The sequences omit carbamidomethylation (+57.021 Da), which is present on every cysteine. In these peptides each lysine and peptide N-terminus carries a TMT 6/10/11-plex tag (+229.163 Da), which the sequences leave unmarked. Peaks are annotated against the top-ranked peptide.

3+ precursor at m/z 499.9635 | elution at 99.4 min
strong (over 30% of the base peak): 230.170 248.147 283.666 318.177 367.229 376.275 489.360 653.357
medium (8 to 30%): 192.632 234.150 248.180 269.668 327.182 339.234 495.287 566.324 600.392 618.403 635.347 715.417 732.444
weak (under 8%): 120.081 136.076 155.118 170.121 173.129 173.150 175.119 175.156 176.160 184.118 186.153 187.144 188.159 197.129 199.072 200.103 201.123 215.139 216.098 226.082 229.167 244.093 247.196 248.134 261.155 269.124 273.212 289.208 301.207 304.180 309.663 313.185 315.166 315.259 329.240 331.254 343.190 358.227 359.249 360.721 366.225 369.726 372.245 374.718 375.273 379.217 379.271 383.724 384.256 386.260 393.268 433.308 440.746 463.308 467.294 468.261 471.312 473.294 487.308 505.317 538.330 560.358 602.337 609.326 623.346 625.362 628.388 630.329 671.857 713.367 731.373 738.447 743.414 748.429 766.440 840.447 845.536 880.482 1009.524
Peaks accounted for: y1 = 376.275, y2 = 489.360, y3 = 618.403, y4 = 732.444, y5 = 845.536, b1 = 367.229, b1²⁺ = 184.118, b2 = 495.287, b2²⁺ = 248.147, b3 = 566.324, b3²⁺ = 283.666, b4 = 653.357, b4²⁺ = 327.182, b5 = 766.440, b5²⁺ = 383.724, b6 = 880.482, b6²⁺ = 440.746, b7 = 1009.524, y1-NH3 = 359.249, y3-H2O = 600.392, y4-NH3 = 715.417, b4-H2O = 635.347, b4-H2O²⁺ = 318.177, b5-H2O = 748.429, b5-H2O²⁺ = 374.718, a1 = 339.234, a2 = 467.294, a3 = 538.330, a4 = 625.362, a5 = 738.447, int(SI-CO) = 173.129, int(QA) = 200.103, int(SI) = 201.123, int(NE-CO) = 216.098, int(NE-H2O) = 226.082, int(NE) = 244.093, int(SIN) = 315.166, tag ion = 230.170
Ranking:
1. HQASINELK (99%)
PTMs: only the fixed ones
Theoretical neutral mass: 1496.8717 Da
Intensity explained: 74%
Cleavages seen: 8 of 8
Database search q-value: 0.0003
Organism: Homo sapiens

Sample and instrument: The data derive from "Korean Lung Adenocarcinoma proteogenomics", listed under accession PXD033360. The biological source of the sample is Homo sapiens. Experimental condition: material: lung tissue; clinical group: never-smoker lung adenocarcinoma without EGFR or ALK alteration; extract: tryptic peptides, high-pH reversed-phase fraction, global proteome; fraction: 15. The protease here was trypsin. Mass spectrometer: Q Exactive. Fragmentation method: HCD.